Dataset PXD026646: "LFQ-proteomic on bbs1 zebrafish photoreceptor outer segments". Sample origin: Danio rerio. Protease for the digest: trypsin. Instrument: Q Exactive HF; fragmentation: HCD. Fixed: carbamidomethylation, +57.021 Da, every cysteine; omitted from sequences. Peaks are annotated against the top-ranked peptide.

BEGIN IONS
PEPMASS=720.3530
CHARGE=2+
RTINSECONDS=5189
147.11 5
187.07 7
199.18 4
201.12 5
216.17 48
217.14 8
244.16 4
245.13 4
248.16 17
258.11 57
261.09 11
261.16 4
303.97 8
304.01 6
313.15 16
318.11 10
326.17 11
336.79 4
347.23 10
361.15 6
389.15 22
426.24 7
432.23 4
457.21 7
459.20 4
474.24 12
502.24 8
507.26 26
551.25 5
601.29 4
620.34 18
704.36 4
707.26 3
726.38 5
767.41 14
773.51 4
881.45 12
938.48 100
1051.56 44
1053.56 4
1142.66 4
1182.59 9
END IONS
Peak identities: 147.11 (y1+ +K) | 248.16 (y2+ +T) | 347.23 (y3+ +V) | 507.26 (y4+ +C) | 620.34 (y5+ +L) | 767.41 (y6+ +F) | 881.45 (y7+ +N) | 938.48 (y8+ +G) | 1051.56 (y9+ +L) | 1182.59 (y10+ +M) | 258.11 (b3+ +AGE) | 389.15 (b4+ +M) | 502.24 (b5+ +L) | 432.23 (y7-H2O++) | 361.15 (a4+) | 474.24 (a5+) | 187.07 (internal GE) | 201.12 (internal VT) | 217.14 (internal ML-CO) | 245.13 (internal ML) | 261.09 (internal EM) | 261.16 (internal FL) | 318.11 (internal GEM)
Hits: {"AGEMLGNFLCVTK": "near certain"}
Modified residues: only the fixed ones | Formula: C62H102N16O19S2 | Theoretical neutral mass: 1438.6949 Da | Bond coverage: 10 of 12 | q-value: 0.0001